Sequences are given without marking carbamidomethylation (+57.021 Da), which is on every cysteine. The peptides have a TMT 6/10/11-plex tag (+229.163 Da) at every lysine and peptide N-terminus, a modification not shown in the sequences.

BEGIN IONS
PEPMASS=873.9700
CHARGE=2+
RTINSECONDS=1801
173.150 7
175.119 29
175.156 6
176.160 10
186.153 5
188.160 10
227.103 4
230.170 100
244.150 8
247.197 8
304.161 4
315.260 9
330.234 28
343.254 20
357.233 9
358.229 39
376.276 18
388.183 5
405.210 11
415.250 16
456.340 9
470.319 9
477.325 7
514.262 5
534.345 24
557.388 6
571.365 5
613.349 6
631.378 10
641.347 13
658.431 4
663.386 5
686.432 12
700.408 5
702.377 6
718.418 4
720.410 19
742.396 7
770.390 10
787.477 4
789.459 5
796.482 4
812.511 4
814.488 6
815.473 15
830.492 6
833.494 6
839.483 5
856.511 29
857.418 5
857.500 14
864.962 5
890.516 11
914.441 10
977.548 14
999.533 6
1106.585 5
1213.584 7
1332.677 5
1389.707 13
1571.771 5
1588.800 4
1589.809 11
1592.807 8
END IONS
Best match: QGPEESGLGEGTK
Posterior probability: 99%
Modifications: only the fixed ones
Theoretical neutral mass: 1745.9201 Da
Precursor error: +3.0 ppm
Matched intensity: 52%
Backbone bonds with an ion: 11 of 12
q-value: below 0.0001
Protein match: Unconventional myosin-XVIIIa (Myo18a, Q9JMH9)
Residues: 731-743
Taxon: Mus musculus
Stretches of unproven order: P3-E4
Peak labels:
tag ion: 230.170
a1: 330.234
b1: 358.229
y1: 376.276
b2: 415.250
y2: 477.325
y3: 534.345
a4: 613.349
b4: 641.347
y4: 663.386
y5: 720.410
a5: 742.396
b5: 770.390
y6: 833.494
b6: 857.418
precursor-H2O 2+: 864.962
y7: 890.516
b7: 914.441
y8: 977.548
y9: 1106.585
b10: 1213.584
y11: 1332.677
y12: 1389.707

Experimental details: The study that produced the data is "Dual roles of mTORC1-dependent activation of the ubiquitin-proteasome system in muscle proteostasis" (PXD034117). Derived from Mus musculus. Sample conditions: material: skeletal muscle. The protein sample was treated with trypsin for digestion. The experiment used Q Exactive HF as its mass spectrometer.